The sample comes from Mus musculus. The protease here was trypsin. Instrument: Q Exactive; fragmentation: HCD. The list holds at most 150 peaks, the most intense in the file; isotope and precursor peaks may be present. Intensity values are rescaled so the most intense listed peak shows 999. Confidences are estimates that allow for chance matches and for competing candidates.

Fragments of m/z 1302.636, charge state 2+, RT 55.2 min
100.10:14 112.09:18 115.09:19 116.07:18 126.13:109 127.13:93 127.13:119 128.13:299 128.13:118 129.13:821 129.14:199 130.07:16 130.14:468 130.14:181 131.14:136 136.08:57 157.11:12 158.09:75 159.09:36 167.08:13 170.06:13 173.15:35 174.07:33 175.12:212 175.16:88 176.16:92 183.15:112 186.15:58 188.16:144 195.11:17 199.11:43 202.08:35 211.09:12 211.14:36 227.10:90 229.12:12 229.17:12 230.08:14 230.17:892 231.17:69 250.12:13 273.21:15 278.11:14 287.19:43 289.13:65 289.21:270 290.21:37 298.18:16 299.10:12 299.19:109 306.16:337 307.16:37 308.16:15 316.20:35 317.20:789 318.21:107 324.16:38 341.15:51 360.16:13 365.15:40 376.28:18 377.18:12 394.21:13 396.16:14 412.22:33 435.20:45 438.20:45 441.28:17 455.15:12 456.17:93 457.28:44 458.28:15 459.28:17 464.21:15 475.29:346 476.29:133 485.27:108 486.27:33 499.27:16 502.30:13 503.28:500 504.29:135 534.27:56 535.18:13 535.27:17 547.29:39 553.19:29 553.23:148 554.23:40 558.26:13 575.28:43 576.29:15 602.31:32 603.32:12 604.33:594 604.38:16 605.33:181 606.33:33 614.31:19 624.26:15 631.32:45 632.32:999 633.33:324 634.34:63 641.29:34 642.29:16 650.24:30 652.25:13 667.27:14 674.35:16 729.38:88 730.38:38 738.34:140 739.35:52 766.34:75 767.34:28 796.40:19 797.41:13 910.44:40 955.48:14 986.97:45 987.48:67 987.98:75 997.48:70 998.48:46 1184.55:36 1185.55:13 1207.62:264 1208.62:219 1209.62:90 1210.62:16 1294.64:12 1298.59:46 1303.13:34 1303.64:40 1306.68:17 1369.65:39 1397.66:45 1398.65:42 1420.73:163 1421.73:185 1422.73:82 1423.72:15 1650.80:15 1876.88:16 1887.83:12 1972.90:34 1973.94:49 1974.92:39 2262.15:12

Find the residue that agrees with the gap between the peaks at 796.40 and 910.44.
The peaks are 114.04 apart, matching asparagine (N) with residue mass 114.04.

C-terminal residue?
Arginine (R).

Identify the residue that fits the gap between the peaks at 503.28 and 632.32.
Difference 129.04, in line with glutamate (E) (residue mass 129.04).

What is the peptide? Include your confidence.
[TMT6plex]-SWEPPENDGGVPISNYVVEMR, 0.99

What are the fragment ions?
112.09 -> imm(R-NH3), 126.13 -> reporter, 127.13 -> reporter, 127.13 -> reporter, 128.13 -> reporter, 128.13 -> reporter, 129.13 -> reporter, 129.14 -> reporter, 130.14 -> reporter, 130.14 -> reporter, 131.14 -> reporter, 136.08 -> imm(Y), 157.11 -> y(1)-H2O, 158.09 -> y(1)-NH3, 159.09 -> imm(W), 175.12 -> y(1), 183.15 -> internal-PI-CO, 195.11 -> internal-PP, 199.11 -> internal-EP-CO, 202.08 -> internal-SN, 211.14 -> internal-PI, 227.10 -> internal-EP, 229.12 -> internal-VE, 230.08 -> internal-ND, 230.17 -> whole tag, 231.17 -> whole tag M+1, 250.12 -> internal-NY-CO, 278.11 -> internal-NY, 289.13 -> y(2)-NH3, 289.21 -> a(1), 290.21 -> a(1) M+1, 298.18 -> internal-PIS, 306.16 -> y(2), 307.16 -> y(2) M+1, 317.20 -> b(1), 318.21 -> b(1) M+1, 324.16 -> internal-EPP, 341.15 -> internal-PEN, 365.15 -> internal-SNY, 377.18 -> internal-NYV, 412.22 -> internal-PISN, 435.20 -> y(3), 438.20 -> internal-PPEN, 456.17 -> internal-PEND, 464.21 -> internal-SNYV, 475.29 -> a(2), 476.29 -> a(2) M+1, 485.27 -> b(2)-H2O, 486.27 -> b(2)-H2O M+1, 503.28 -> b(2), 504.29 -> b(2) M+1, 534.27 -> y(4), 535.27 -> y(4) M+1, 553.23 -> internal-PPEND, 554.23 -> internal-PPEND M+1, 575.28 -> internal-PISNY, 576.29 -> internal-PISNY M+1, 604.33 -> a(3), 605.33 -> a(3) M+1, 606.33 -> a(3) M+2, 614.31 -> b(3)-H2O, 632.32 -> b(3), 633.33 -> b(3) M+1, 634.34 -> b(3) M+2, 674.35 -> internal-PISNYV, 729.38 -> b(4), 730.38 -> b(4) M+1, 796.40 -> y(6), 797.41 -> y(6) M+1, 910.44 -> y(7), 955.48 -> b(6), 986.97 -> y(18) 2+, 987.48 -> y(18) 2+ M+1, 987.98 -> y(18) 2+ M+2, 997.48 -> y(8), 998.48 -> y(8) M+1, 1184.55 -> b(8), 1185.55 -> b(8) M+1, 1207.62 -> y(10), 1208.62 -> y(10) M+1, 1209.62 -> y(10) M+2, 1210.62 -> y(10) M+3, 1298.59 -> b(10), 1306.68 -> y(11), 1397.66 -> b(11), 1398.65 -> b(11) M+1, 1420.73 -> y(13), 1421.73 -> y(13) M+1, 1422.73 -> y(13) M+2, 1423.72 -> y(13) M+3

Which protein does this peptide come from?
Titin (Ttn, A2ASS6), residues 22968 to 22988.

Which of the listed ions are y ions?
y1, y2, y3, y4, y6, y7, y8, y10, y11, y13 and y18.

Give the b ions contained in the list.
b1, b2, b3, b4, b6, b8, b10 and b11.